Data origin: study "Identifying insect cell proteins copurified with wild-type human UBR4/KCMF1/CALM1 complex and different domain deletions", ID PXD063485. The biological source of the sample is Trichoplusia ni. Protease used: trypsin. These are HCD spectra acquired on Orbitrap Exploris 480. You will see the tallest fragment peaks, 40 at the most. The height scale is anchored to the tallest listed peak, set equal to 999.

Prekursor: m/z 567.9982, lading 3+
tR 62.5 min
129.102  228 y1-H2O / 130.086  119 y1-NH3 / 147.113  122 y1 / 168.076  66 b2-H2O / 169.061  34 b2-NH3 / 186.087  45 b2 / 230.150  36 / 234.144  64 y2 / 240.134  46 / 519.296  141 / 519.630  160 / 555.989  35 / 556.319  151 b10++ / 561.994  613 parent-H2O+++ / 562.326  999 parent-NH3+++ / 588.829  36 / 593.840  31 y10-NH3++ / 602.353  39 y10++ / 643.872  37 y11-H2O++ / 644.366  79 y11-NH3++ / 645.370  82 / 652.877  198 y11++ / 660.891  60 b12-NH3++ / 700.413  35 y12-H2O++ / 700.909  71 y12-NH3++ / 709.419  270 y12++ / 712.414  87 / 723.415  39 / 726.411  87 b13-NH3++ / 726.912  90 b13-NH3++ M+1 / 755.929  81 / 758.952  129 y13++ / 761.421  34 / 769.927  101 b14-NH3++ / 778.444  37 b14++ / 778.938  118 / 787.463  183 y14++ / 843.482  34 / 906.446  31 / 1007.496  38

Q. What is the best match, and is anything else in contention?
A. QGVLTNSRVRLLMSK 0.99